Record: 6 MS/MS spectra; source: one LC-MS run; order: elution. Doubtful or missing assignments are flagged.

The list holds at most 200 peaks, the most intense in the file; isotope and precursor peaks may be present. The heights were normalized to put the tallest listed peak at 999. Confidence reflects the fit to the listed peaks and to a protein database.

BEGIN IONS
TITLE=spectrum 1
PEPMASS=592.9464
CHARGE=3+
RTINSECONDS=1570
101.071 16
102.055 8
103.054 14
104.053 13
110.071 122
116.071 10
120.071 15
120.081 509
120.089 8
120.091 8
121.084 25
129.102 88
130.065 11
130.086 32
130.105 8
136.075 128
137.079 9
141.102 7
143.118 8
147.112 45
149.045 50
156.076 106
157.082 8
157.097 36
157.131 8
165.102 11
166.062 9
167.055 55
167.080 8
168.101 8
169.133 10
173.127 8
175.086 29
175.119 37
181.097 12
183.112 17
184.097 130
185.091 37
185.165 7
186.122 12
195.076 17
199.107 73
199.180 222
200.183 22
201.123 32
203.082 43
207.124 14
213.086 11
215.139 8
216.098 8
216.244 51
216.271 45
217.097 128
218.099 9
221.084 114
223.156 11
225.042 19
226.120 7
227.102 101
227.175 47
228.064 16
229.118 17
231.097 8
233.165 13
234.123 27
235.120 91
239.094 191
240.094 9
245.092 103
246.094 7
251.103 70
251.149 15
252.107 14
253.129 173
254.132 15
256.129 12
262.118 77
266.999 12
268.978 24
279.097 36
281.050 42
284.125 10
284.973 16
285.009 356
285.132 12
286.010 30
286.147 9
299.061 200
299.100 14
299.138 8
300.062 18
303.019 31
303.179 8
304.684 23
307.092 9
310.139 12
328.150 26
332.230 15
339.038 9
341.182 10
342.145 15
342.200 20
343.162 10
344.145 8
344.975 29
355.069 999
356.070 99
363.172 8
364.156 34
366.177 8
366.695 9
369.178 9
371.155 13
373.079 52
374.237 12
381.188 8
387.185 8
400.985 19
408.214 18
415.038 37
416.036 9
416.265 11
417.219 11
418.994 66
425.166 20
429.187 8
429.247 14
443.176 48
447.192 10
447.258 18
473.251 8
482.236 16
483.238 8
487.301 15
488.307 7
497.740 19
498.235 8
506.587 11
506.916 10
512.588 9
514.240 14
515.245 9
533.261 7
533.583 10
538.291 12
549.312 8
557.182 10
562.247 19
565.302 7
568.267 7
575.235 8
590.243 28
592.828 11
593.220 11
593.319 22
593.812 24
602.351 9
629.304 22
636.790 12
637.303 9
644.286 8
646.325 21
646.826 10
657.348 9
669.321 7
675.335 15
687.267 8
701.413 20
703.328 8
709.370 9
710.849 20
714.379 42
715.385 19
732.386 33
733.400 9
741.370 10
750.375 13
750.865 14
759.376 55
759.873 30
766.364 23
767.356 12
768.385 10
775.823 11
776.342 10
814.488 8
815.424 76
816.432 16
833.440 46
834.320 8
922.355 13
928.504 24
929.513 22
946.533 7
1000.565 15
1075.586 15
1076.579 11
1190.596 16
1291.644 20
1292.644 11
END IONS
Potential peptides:
1. LLDYYDK[+100.0160]HFTQPH (75%)
Neutral mass: 1775.817 Da
Interpreted peaks: 156.076 (y1), 253.129 (y2), 381.188 (y3), 482.236 (y4), 629.304 (y5), 766.364 (y6), 497.740 (y7++), 636.790 (y9++), 775.823 (y11++), 227.175 (b2), 342.200 (b3), 235.120 (y2-H2O), 199.180 (a2), 514.240 (internal HFTQ), 101.071 (imm(Q)), 110.071 (imm(H)), 120.081 (imm(F)), 136.075 (imm(Y)), 121.084 (imm(F) isotope), 137.079 (imm(Y) isotope), 157.082 (y1 isotope), 200.183 (a2 isotope), 254.132 (y2 isotope), 483.238 (y4 isotope), 515.245 (internal HFTQ isotope)

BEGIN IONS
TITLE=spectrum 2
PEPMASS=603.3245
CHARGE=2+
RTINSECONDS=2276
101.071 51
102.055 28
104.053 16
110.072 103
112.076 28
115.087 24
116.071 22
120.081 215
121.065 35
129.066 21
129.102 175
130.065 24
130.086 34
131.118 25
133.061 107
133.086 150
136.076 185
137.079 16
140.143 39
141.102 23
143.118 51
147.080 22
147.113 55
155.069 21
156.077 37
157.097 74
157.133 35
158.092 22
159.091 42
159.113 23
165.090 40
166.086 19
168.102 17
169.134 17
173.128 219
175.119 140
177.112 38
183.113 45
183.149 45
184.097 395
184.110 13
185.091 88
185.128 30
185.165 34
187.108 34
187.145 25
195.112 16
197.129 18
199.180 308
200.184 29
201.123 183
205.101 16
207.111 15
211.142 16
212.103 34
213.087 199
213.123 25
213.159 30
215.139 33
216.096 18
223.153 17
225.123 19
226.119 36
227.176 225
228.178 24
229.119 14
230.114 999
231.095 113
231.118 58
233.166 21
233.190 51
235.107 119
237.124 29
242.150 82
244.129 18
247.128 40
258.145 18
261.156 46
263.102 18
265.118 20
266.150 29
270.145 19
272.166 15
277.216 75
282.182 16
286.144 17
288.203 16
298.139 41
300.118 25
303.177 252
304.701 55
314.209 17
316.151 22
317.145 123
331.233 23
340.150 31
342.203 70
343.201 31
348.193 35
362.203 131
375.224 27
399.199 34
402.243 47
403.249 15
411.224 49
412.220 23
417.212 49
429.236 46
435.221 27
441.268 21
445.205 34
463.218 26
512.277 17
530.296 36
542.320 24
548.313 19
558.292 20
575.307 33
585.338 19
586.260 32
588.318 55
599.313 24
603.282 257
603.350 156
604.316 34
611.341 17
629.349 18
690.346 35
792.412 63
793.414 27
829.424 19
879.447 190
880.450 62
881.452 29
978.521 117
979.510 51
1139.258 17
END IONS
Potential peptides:
1. TVLK[+100.0160]SFLSPN (90%)
Protein's organism: Mus musculus
Neutral mass: 1204.634 Da
Specificity: one end was not made by the enzyme
Interpreted peaks: 133.061 (y1), 230.114 (y2), 317.145 (y3), 201.123 (b2), 314.209 (b3), 542.320 (b4), 629.349 (b5), 212.103 (y2-H2O), 213.087 (y2-NH3), 300.118 (y3-NH3), 412.220 (y4-H2O), 183.113 (b2-H2O), 611.341 (b5-H2O), 173.128 (a2), 348.193 (internal SFL), 411.224 (internal LK[+100.0160]S-H2O), 429.236 (internal LK[+100.0160]S), 435.221 (internal SFLS), 441.268 (internal VLK[+100.0160]), 445.205 (internal K[+100.0160]SF-H2O), 463.218 (internal K[+100.0160]SF), 120.081 (imm(F)), 231.118 (y2 isotope)

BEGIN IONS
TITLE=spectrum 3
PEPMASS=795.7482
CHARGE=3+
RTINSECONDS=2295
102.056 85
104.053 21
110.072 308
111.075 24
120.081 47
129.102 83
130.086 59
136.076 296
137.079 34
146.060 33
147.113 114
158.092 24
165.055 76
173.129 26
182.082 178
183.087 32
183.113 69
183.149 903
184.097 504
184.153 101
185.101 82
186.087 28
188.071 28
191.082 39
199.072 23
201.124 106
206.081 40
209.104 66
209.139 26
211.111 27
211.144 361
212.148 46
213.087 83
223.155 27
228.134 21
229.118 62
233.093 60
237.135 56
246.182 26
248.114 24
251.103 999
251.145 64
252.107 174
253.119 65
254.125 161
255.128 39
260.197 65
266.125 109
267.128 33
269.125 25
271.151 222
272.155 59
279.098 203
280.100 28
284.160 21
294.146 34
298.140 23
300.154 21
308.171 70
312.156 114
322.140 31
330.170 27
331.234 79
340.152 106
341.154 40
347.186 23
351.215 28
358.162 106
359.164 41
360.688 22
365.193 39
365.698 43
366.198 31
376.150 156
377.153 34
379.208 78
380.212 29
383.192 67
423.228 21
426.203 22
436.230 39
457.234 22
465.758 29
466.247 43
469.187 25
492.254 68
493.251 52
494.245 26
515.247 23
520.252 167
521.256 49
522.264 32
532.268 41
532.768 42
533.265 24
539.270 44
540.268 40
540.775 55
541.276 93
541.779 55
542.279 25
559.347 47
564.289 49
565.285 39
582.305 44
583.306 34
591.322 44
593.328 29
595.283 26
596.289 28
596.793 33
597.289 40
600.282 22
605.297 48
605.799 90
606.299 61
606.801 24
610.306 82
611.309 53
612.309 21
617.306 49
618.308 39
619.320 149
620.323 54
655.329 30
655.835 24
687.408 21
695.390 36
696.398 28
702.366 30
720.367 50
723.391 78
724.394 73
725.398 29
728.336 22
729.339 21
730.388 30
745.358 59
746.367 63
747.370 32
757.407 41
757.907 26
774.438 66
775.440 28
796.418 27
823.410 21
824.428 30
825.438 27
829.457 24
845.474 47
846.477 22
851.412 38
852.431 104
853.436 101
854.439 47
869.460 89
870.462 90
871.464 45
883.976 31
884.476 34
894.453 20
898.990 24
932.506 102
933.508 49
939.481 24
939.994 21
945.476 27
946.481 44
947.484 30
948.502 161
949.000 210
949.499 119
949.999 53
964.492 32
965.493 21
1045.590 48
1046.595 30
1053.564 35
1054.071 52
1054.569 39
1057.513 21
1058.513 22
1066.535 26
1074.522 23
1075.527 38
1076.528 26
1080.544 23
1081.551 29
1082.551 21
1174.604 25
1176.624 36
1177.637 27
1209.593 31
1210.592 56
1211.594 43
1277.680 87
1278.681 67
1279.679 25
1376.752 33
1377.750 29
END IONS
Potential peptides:
1. DYPLPDVAHVTMLSASQK[+100.0160]ALK as its M+1 isotope (90%)
Protein's organism: Mus musculus
Neutral mass: 2384.223 Da (M+1 peak)
Interpreted peaks: 147.113 (y1), 260.197 (y2), 331.234 (y3), 559.347 (y4), 687.408 (y5), 774.438 (y6), 845.474 (y7), 932.506 (y8), 1045.590 (y9), 1176.624 (y10), 1277.680 (y11), 1376.752 (y12), 757.407 (y13++), 948.502 (y17++), 1053.564 (y19++), 279.098 (b2), 376.150 (b3), 129.102 (y1-H2O), 130.086 (y1-NH3), 379.208 (y6-NH3++), 251.103 (a2), 308.171 (internal VAH), 312.156 (internal PDV), 383.192 (internal PDVA), 515.247 (internal ASQK[+100.0160]), 520.252 (internal PDVAH), 593.328 (internal PLPDVA), 619.320 (internal PDVAHV), 104.053 (imm(M)), 110.072 (imm(H)), 136.076 (imm(Y)), 111.075 (imm(H) isotope), 137.079 (imm(Y) isotope), 252.107 (a2 isotope), 280.100 (b2 isotope), 377.153 (b3 isotope), 521.256 (internal PDVAH isotope), 620.323 (internal PDVAHV isotope), 757.907 (y13++ isotope), 775.440 (y6 isotope), 846.477 (y7 isotope), 933.508 (y8 isotope), 949.000 (y17++ isotope), 949.499 (y17++ 2nd isotope), 949.999 (y17++ 3rd isotope), 1046.595 (y9 isotope), 1054.071 (y19++ isotope), 1054.569 (y19++ 2nd isotope), 1177.637 (y10 isotope), 1278.681 (y11 isotope), 1279.679 (y11 2nd isotope), 1377.750 (y12 isotope)

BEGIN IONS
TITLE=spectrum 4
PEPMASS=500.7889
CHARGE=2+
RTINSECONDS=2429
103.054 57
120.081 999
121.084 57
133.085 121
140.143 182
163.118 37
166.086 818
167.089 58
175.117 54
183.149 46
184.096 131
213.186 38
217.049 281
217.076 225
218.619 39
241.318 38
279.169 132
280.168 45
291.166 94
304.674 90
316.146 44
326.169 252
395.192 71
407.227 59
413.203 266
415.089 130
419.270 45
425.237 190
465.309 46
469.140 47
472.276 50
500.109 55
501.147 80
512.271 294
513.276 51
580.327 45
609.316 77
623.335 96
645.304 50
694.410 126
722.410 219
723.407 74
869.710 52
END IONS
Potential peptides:
1. VPK[+100.0160]SPIIF (90%)
Protein's organism: Mus musculus
Neutral mass: 999.563 Da
Specificity: one end was not made by the enzyme
Interpreted peaks: 166.086 (y1), 279.169 (y2), 425.237 (b3), 512.271 (b4), 609.316 (b5), 722.410 (b6), 407.227 (b3-H2O), 694.410 (a6), 316.146 (internal K[+100.0160]S), 326.169 (internal PK[+100.0160]), 395.192 (internal PK[+100.0160]S-H2O), 413.203 (internal PK[+100.0160]S), 623.335 (internal PK[+100.0160]SPI), 120.081 (imm(F)), 121.084 (imm(F) isotope), 167.089 (y1 isotope), 513.276 (b4 isotope), 723.407 (b6 isotope)

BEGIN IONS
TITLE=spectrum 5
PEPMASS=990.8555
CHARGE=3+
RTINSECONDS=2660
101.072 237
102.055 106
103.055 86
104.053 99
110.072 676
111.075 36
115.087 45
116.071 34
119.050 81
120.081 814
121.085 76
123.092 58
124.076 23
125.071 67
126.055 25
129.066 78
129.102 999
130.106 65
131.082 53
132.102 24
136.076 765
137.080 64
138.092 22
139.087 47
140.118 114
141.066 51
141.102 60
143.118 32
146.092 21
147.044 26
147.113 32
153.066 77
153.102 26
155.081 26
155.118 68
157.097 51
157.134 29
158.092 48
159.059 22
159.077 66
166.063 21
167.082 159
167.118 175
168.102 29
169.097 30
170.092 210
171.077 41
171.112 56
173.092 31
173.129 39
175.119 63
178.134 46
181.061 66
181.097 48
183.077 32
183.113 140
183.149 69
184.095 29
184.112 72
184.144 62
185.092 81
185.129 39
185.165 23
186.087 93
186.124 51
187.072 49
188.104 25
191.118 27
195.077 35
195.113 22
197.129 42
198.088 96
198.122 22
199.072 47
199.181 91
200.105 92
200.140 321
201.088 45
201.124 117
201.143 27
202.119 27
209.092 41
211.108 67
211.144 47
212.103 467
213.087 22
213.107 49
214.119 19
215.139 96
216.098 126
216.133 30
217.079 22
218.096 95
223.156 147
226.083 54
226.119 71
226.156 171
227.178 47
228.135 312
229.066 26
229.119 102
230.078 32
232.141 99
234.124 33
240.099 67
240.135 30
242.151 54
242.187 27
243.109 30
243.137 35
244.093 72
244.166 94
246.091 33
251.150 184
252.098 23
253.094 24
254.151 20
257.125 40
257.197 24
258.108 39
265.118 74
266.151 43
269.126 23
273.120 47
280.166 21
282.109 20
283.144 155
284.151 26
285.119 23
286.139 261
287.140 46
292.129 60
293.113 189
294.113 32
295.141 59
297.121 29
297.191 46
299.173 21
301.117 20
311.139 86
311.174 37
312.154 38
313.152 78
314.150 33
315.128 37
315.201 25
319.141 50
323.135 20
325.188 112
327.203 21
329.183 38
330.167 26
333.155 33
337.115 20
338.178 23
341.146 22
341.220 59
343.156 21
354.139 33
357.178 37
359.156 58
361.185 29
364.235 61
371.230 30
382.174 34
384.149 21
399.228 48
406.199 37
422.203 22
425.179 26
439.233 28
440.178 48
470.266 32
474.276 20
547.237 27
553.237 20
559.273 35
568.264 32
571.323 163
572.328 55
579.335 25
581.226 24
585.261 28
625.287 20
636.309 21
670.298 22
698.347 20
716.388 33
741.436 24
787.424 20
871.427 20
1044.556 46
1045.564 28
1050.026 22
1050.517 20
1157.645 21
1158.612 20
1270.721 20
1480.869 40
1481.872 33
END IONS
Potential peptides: unknown
Neutral mass: 2969.545 Da

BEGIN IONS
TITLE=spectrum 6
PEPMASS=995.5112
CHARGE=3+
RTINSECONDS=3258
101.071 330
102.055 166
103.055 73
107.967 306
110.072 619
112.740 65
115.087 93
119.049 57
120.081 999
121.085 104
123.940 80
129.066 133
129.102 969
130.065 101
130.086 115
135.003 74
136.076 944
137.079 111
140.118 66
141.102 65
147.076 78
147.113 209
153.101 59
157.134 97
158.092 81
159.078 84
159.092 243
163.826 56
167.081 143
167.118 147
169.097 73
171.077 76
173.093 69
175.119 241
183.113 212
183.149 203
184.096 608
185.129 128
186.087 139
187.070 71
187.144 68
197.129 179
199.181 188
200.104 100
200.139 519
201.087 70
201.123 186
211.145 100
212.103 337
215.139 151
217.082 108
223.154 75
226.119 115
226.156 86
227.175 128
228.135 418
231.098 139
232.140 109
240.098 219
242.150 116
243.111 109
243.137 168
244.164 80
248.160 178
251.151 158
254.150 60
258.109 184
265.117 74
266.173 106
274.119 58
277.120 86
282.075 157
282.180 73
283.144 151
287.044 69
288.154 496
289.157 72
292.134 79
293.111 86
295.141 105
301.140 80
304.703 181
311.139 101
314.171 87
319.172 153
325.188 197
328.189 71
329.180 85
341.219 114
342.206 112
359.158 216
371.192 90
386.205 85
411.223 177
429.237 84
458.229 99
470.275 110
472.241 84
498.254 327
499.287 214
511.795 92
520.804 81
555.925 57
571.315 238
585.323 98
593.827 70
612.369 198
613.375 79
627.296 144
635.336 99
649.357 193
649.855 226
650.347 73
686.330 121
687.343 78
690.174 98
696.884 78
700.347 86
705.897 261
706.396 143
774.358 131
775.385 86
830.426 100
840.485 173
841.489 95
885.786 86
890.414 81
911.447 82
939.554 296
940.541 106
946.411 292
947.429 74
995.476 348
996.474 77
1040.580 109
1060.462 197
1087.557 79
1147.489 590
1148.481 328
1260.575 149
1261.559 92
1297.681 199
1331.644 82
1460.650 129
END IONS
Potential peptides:
1. KQEIIK[+100.0160]VTEQLIEAISNGDFESYTK as its M+1 isotope (90%)
Protein's organism: Mus musculus
Neutral mass: 2983.512 Da (M+1 peak)
Interpreted peaks: 147.113 (y1), 248.160 (y2), 411.223 (y3), 498.254 (y4), 627.296 (y5), 774.358 (y6), 946.411 (y8), 1060.462 (y9), 1147.489 (y10), 1260.575 (y11), 1460.650 (y13), 386.205 (b3), 499.287 (b4), 612.369 (b5), 840.485 (b6), 939.554 (b7), 470.275 (b7++), 520.804 (b8++), 585.323 (b9++), 1297.681 (b10), 649.357 (b10++), 705.897 (b11++), 129.102 (y1-H2O), 130.086 (y1-NH3), 120.081 (b2-H2O++), 511.795 (b8-H2O++), 696.884 (b11-H2O++), 314.171 (internal IEA), 359.158 (internal TEQ), 371.192 (internal QEI), 429.237 (internal K[+100.0160]VT), 472.241 (internal TEQL), 101.071 (imm(Q)), 102.055 (imm(E)), 136.076 (imm(Y)), 137.079 (imm(Y) isotope), 613.375 (b5 isotope), 649.855 (b10++ isotope), 706.396 (b11++ isotope), 841.489 (b6 isotope)

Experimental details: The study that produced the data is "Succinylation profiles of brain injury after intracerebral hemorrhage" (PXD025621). Species: Mus musculus. The study asks how lysine succinylation of brain proteins changes after intracerebral hemorrhage in mice. Hemorrhage was induced by collagenase injection into the left striatum, with saline-injected sham controls. Brain tissue was taken 3 days later for label-free quantitative succinylproteomics, with three biological replicates per group. Conditions of this sample: strain: C57BL/6; material: brain tissue; treatment: sham (saline injection); time: 3 days after surgery; extract: succinyllysine-enriched peptides. Cleaved with trypsin. MS instrument: Q Exactive HF | fragmentation: HCD.